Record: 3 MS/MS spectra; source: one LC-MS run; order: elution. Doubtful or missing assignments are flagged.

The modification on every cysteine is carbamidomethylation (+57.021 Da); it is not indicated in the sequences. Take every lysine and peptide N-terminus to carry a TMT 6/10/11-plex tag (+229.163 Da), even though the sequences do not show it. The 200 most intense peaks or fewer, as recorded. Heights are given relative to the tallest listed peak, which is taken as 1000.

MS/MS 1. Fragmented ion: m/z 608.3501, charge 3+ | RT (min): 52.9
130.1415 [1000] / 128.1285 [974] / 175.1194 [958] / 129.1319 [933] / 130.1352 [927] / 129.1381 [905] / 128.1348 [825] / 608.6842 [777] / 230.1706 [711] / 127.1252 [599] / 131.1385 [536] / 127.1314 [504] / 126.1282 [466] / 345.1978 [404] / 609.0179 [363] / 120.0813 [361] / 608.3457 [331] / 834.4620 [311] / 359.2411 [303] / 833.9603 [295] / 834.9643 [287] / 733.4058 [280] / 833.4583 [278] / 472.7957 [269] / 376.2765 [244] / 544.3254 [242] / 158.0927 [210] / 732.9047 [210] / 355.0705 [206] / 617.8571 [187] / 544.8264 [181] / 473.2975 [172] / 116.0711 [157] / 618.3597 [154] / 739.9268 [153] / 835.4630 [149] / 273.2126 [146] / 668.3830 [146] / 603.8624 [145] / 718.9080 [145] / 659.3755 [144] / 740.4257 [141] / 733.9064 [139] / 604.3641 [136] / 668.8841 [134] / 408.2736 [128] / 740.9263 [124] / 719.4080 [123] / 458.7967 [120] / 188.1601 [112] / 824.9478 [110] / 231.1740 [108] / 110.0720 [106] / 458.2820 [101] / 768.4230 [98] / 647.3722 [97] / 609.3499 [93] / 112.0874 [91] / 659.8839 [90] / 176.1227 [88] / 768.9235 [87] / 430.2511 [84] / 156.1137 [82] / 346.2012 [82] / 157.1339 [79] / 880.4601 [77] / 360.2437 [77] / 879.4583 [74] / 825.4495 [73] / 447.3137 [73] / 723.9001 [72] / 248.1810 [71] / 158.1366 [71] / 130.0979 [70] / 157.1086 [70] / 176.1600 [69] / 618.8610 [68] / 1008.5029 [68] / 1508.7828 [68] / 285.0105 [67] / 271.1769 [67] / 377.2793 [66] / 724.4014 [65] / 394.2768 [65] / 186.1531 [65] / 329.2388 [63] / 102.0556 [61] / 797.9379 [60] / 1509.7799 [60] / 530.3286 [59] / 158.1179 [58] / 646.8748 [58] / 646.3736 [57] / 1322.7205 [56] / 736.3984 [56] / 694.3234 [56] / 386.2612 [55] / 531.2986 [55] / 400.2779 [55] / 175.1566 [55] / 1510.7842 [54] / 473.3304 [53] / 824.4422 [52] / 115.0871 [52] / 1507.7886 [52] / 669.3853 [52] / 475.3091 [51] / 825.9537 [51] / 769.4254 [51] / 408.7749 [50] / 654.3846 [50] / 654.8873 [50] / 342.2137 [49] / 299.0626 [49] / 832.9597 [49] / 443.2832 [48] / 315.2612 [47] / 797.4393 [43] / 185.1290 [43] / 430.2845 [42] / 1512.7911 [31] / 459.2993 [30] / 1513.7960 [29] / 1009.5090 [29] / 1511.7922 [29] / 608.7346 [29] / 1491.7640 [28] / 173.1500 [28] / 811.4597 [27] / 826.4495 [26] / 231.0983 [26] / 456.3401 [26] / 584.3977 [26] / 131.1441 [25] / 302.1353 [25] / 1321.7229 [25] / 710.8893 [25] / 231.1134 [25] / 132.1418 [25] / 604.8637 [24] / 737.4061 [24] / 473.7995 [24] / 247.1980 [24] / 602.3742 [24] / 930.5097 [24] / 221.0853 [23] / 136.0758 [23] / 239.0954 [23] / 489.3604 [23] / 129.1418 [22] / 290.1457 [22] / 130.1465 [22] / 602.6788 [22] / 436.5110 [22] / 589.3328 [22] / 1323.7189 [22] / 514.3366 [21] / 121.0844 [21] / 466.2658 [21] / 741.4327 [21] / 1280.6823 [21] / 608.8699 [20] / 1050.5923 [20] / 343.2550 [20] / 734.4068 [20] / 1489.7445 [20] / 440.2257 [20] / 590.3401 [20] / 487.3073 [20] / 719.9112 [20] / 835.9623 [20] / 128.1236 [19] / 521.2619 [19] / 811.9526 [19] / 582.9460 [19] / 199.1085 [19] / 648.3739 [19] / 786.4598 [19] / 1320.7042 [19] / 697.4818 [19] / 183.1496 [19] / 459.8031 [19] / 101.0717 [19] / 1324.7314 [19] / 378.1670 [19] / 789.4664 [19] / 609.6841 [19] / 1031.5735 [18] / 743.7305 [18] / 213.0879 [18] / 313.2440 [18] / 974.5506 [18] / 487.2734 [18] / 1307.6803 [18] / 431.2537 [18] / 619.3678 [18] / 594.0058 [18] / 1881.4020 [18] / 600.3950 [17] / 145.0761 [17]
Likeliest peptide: DLKEE(+14.02)FTEALR, probability 90%
Identified fragments:
E immonium 102.0556
R-NH3 immonium 112.0874
F immonium 120.0813
F immonium isotope 121.0844
reporter ion 126.1282
reporter ion 127.1252
reporter ion 127.1314
reporter ion 128.1236
reporter ion 128.1285
reporter ion 128.1348
reporter ion 129.1319
reporter ion 129.1381
reporter ion 129.1418
reporter ion 130.1352
reporter ion 130.1415
reporter ion 130.1465
reporter ion 131.1385
reporter ion 131.1441
reporter ion isotope 132.1418
y1-H2O 157.1086
internal-AL-CO 157.1339
y1-NH3 158.0927
y1 175.1194
y1 isotope 176.1227
internal-AL 185.1290
internal-TE-H2O 213.0879
intact tag 230.1706
internal-TE 231.0983
intact tag isotope 231.1740
y2-NH3 271.1769
internal-TEA 302.1353
y3-NH3 342.2137
b1 345.1978
b1 isotope 346.2012
y3 359.2411
y3 isotope 360.2437
internal-FTE 378.1670
b3(2+) 408.2736
b3(2+) isotope 408.7749
a2 430.2845
b2 458.2820
b4(2+) 472.7957
b4(2+) isotope 473.2975
b4(2+) 2nd isotope 473.7995
internal-KE 487.3073
b5(2+) 544.3254
b5(2+) isotope 544.8264
y5 589.3328
internal-LKE 600.3950
prec-NH3(3+) 602.6788
prec(3+) 608.3457
b6(2+) 617.8571
b6(2+) isotope 618.3597
b6(2+) 2nd isotope 618.8610
b6(2+) 3rd isotope 619.3678
b7-H2O(2+) 659.3755
b7(2+) 668.3830
b7(2+) isotope 668.8841
b7(2+) 2nd isotope 669.3853
b8-H2O(2+) 723.9001
b8-H2O(2+) isotope 724.4014
b8(2+) 732.9047
b8(2+) isotope 733.4058
b8(2+) 2nd isotope 733.9064
b8(2+) 3rd isotope 734.4068
y6 736.3984
y6 isotope 737.4061
y10(2+) 739.9268
y10(2+) isotope 740.4257
y10(2+) 2nd isotope 740.9263
y10(2+) 3rd isotope 741.4327
b9(2+) 768.4230
b9(2+) isotope 768.9235
b9(2+) 2nd isotope 769.4254
y7 879.4583
y7 isotope 880.4601
y8 1008.5029
y8 isotope 1009.5090

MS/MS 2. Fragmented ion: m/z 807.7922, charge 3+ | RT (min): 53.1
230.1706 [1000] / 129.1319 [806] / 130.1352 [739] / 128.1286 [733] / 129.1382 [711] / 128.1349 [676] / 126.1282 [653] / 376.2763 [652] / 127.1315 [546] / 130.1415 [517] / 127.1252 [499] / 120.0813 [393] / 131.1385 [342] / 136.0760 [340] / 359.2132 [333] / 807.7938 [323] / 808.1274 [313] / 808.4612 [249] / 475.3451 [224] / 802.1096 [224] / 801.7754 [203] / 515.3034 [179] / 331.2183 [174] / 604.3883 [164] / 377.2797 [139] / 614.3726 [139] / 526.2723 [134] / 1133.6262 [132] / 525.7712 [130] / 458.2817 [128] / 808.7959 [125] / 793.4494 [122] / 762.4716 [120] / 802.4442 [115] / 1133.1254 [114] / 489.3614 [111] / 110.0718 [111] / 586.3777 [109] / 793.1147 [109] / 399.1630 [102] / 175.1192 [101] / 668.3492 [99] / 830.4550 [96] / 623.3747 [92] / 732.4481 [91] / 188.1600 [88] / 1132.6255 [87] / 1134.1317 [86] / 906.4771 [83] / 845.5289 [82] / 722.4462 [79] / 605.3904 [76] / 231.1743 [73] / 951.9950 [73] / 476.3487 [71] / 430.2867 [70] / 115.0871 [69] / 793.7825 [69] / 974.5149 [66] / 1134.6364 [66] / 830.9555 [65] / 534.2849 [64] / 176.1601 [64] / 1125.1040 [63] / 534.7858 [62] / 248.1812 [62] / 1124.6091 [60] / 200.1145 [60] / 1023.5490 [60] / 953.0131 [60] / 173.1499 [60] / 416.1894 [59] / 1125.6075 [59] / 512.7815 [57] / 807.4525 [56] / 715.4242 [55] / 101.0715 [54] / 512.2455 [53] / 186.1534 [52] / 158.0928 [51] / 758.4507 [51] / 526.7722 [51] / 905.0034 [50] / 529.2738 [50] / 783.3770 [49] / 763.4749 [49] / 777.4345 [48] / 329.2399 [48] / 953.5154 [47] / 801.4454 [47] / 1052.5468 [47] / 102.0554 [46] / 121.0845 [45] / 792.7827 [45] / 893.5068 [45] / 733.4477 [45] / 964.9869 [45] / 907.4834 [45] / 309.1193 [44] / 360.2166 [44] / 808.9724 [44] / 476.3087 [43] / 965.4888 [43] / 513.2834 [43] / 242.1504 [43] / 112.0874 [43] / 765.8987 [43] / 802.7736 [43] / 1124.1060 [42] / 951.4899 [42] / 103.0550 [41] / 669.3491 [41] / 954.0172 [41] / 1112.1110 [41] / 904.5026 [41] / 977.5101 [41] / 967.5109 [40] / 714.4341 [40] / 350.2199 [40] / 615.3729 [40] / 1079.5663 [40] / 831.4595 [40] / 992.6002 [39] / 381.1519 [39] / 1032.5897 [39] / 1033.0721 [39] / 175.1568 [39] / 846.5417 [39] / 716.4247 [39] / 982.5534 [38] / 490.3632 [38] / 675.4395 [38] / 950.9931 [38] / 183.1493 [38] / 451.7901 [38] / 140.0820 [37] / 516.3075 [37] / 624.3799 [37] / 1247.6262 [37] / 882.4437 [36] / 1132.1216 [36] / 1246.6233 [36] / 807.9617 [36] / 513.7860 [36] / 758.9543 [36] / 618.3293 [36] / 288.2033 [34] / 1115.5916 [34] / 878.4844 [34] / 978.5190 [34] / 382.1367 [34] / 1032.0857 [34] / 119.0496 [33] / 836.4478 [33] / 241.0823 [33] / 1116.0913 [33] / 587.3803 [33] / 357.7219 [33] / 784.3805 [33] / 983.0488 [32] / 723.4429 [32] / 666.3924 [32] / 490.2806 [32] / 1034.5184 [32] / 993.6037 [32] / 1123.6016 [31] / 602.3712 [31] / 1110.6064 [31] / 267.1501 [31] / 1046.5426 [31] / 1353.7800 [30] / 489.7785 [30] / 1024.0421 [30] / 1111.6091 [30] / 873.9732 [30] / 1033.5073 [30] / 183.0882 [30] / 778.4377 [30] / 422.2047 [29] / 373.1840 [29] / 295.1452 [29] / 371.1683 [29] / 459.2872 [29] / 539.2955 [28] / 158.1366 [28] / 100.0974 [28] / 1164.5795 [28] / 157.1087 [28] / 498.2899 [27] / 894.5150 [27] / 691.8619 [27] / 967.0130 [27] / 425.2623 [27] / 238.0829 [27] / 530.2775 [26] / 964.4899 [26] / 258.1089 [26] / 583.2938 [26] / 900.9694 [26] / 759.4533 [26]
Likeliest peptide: EVGVYEALKD(-18.01)DSWLK, probability 45%; or EVGVYEALKDD(-18.01)SWLK, probability 45%
Same sequence; the site is what is uncertain.
Identified fragments for the first candidate:
E immonium 102.0554
reporter ion 126.1282
reporter ion 127.1252
reporter ion 127.1315
reporter ion 128.1286
reporter ion 128.1349
reporter ion 129.1319
reporter ion 129.1382
reporter ion 130.1352
reporter ion 130.1415
reporter ion 131.1385
Y immonium 136.0760
intact tag 230.1706
intact tag isotope 231.1743
a1 331.2183
b1 359.2132
b1 isotope 360.2166
y1 376.2763
y1 isotope 377.2797
a2 430.2867
b2 458.2817
b2 isotope 459.2872
y2 489.3614
y2 isotope 490.3632
b3 515.3034
b3 isotope 516.3075
a4 586.3777
a4 isotope 587.3803
b4 614.3726
b4 isotope 615.3729
y7(2+) 666.3924
y3 675.4395
b9-H2O(2+) 715.4242
y9(2+) 758.4507
y9(2+) isotope 758.9543
y9(2+) 2nd isotope 759.4533
y4 762.4716
y4 isotope 763.4749
b5 777.4345
b5 isotope 778.4377
prec(3+) 807.7938
prec(3+) isotope 808.1274
prec(3+) 2nd isotope 808.4612
prec(3+) 3rd isotope 808.7959
b11(2+) 830.4550
b11(2+) isotope 830.9555
b11(2+) 2nd isotope 831.4595
b12(2+) 873.9732
a6 878.4844
y11(2+) 904.5026
y11(2+) isotope 905.0034
b6 906.4771
b6 isotope 907.4834
b13(2+) 967.0130
b13(2+) isotope 967.5109
y6 974.5149
b7 977.5101
b7 isotope 978.5190
y13(2+) 982.5534
y13(2+) isotope 983.0488
b14(2+) 1023.5490
b14(2+) isotope 1024.0421
y14(2+) 1032.0857
y14(2+) isotope 1032.5897

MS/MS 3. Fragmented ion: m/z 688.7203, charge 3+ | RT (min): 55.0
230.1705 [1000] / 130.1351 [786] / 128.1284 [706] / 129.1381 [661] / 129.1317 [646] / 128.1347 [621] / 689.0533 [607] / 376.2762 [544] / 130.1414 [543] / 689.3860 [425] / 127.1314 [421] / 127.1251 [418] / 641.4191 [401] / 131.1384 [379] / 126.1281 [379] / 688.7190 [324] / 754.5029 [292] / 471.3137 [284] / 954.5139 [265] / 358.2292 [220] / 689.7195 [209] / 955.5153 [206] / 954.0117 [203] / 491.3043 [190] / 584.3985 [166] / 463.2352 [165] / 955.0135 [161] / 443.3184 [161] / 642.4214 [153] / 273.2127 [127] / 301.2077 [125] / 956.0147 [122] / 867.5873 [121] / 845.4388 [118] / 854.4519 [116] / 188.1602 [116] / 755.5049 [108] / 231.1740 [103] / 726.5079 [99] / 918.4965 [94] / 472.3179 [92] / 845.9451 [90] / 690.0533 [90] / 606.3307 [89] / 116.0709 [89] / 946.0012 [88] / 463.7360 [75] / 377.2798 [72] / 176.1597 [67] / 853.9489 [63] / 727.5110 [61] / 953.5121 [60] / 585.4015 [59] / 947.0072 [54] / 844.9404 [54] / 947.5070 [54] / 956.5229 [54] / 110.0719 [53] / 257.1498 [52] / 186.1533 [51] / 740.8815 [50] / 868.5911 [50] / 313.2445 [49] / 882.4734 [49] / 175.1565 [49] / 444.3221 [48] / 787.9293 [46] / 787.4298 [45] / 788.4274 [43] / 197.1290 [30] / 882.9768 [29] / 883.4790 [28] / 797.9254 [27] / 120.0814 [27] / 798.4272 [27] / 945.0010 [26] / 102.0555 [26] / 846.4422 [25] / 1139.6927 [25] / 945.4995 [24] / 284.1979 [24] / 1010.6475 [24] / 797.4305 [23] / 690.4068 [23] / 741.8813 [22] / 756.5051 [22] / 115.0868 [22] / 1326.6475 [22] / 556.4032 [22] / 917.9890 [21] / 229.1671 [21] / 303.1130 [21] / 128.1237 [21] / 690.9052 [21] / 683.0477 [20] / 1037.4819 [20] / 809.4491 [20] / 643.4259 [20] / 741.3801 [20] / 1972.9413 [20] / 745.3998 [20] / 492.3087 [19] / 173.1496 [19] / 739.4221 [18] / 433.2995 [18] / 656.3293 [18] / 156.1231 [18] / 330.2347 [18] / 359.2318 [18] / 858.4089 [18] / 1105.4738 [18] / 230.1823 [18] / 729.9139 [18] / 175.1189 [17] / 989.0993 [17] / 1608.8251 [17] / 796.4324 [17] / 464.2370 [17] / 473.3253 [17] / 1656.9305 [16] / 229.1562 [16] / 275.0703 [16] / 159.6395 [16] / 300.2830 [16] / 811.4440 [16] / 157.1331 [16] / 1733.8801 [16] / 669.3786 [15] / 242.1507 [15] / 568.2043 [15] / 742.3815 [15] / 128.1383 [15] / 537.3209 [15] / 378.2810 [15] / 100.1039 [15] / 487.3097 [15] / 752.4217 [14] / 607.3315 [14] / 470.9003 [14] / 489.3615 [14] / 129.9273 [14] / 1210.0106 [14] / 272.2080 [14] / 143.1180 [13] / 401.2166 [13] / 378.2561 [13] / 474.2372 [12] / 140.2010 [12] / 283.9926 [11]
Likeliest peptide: AGLLGLLEEM(+31.99)RDEK, probability 85%; or other, probability 15%
Identified fragments:
E immonium 102.0555
reporter ion 126.1281
reporter ion 127.1251
reporter ion 127.1314
reporter ion 128.1237
reporter ion 128.1284
reporter ion 128.1347
reporter ion 128.1383
reporter ion 129.1317
reporter ion 129.1381
reporter ion 130.1351
reporter ion 130.1414
reporter ion 131.1384
intact tag 230.1705
intact tag isotope 231.1740
a1 273.2127
internal-GLL 284.1979
b1 301.2077
a2 330.2347
b2 358.2292
b2 isotope 359.2318
y1 376.2762
y1 isotope 377.2798
y1 2nd isotope 378.2810
a3 443.3184
a3 isotope 444.3221
b3 471.3137
b3 isotope 472.3179
b3 2nd isotope 473.3253
y2-H2O 487.3097
a4 556.4032
b4 584.3985
b4 isotope 585.4015
b5 641.4191
b5 isotope 642.4214
b5 2nd isotope 643.4259
prec-NH3(3+) 683.0477
prec(3+) 688.7190
prec(3+) isotope 689.0533
prec(3+) 2nd isotope 689.3860
prec(3+) 3rd isotope 689.7195
a6 726.5079
a6 isotope 727.5110
y10(2+) 740.8815
y10(2+) isotope 741.3801
y10(2+) 2nd isotope 741.8813
y10(2+) 3rd isotope 742.3815
b6 754.5029
b6 isotope 755.5049
b6 2nd isotope 756.5051
b13(2+) 844.9404
b7 867.5873
b7 isotope 868.5911
y13(2+) 882.4734
y13(2+) isotope 882.9768
y13(2+) 2nd isotope 883.4790

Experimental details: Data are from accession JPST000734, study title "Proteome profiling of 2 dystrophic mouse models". The sample was taken from Mus musculus. Recorded for this sample: strain: C57BL/6 background; material: tibialis anterior muscle; health: mixed: healthy and Duchenne muscular dystrophy models; time: 16 weeks of age; multiplexed genotypes: wild type, mdx, mdx52 (3 mice each); fraction: IEF fraction 57. Cleavage enzyme: trypsin. Acquisition: HCD on Q Exactive.